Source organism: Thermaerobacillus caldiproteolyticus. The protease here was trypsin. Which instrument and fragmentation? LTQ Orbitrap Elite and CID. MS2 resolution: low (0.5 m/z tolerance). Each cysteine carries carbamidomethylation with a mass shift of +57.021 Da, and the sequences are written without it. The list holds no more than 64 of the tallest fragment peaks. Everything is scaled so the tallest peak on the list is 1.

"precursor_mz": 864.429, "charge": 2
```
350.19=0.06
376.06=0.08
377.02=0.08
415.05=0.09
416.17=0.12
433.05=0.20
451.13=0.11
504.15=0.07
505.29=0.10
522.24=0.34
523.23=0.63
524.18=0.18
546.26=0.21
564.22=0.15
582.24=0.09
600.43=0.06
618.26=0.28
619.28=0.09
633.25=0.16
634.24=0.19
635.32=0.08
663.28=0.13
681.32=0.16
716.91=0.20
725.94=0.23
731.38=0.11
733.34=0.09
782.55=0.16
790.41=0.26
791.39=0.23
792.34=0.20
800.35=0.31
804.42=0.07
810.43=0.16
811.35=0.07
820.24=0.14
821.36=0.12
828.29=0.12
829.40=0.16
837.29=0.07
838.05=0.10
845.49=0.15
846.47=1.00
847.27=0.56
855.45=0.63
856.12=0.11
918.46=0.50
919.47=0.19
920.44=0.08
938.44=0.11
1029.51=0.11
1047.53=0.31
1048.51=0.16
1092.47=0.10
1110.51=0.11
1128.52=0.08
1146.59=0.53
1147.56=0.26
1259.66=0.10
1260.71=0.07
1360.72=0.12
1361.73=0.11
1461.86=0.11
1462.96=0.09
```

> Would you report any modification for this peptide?
No, none to report.

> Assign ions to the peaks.
y3 (416.17); y5 (618.26); y6 (733.34); y7 (790.41); y9 (918.46); y10 (1047.53); y11 (1146.59); y12 (1259.66); y13 (1360.72); y14 (1461.86); y14^2 (731.38); y15^2 (800.35); b5 (582.24); b6 (681.32); b7 (810.43); b9 (938.44); b11 (1110.51); y5-H2O (600.43); y10-H2O (1029.51); y11-H2O (1128.52); b3-H2O (350.19); b4-H2O (451.13); b5-H2O (564.22); b6-H2O (663.28); b11-H2O (1092.47); precursor-H2O^2 (855.45); y5 M+1 (619.28); b7 M+1 (811.35); y9 M+1 (919.47); y10 M+1 (1048.51); y11 M+1 (1147.56); y12 M+1 (1260.71); y13 M+1 (1361.73); y14 M+1 (1462.96)

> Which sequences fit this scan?
#1 EHTTIVEGAGDSDRIK (confidence 99%)

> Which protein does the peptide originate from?
Chaperonin GroEL (groEL, A0A7V9ZA54), residues 326 to 341.

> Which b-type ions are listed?
b5, b6, b7, b9 and b11.